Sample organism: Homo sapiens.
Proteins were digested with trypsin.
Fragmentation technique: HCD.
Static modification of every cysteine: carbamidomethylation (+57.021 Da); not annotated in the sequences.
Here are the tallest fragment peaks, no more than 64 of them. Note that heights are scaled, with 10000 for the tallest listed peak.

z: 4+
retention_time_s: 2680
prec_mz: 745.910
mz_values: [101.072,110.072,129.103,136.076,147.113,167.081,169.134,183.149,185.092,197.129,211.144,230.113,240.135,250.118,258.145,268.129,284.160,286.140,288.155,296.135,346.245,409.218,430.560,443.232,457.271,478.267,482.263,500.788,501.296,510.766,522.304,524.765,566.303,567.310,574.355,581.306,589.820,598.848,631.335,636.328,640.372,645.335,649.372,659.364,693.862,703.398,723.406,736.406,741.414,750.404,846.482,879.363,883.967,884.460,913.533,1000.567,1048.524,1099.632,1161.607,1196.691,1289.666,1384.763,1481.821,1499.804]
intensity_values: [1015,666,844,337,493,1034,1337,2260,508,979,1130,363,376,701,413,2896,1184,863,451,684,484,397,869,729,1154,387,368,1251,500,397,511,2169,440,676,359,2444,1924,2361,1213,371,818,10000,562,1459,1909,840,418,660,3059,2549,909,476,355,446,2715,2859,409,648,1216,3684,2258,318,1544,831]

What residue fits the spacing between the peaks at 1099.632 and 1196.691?
The separation is 97.059, consistent with proline (P) at residue mass 97.053.

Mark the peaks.
y1 +K 147.113
y3 +AK 346.245
y5 +LD 574.355
y6 +E 703.398
y8 +PI 913.533
y8 2+ 457.271
y9 +S 1000.567
y9 2+ 500.788
y10 +V 1099.632
y11 +P 1196.691
y11 2+ 598.848
y12 2+ +T 649.372
y13 +S 1384.763
y14 +P 1481.821
y14 2+ 741.414
y16 2+ +PL 846.482
b3 +TGH 296.135
b4 +I 409.218
b5 +L 522.304
b6 +H 659.364
b8 2+ +PE 443.232
b9 +Y 1048.524
b9 2+ 524.765
b10 +L 1161.607
b10 2+ 581.306
b11 +Q 1289.666
b11 2+ 645.335
b11 3+ 430.560
b12 2+ +P 693.862
b13 +L 1499.804
b13 2+ 750.404
y1-H2O 129.103
y12-H2O 2+ 640.372
b11-H2O 2+ 636.328
b16-H2O 2+ 883.967
b16-NH3 2+ 884.460
int. PS-H2O 167.081
int. PV-CO 169.134
int. PL-CO 183.149
int. PS 185.092
int. PV 197.129
int. PL 211.144
int. PST-H2O 268.129
int. PVS 284.160
int. PST 286.140
int. PSTPV 482.263
int. HILH 501.296
imm Q 101.072
imm H 110.072
imm Y 136.076

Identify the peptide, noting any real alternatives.
TGHILHPEYLQPLPSTPVSPIELDAKK (0.99)

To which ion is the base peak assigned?
Peak at m/z 645.335, assigned b11 2+: the first 11 residues (TGHILHPEYLQ), charge 2+.

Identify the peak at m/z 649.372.
Peak at m/z 649.372, assigned y12 2+: the last 12 residues (TPVSPIELDAKK), charge 2+.

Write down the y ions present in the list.
y1, y3, y5, y6, y8, y9, y10, y11, y12, y13, y14 and y16.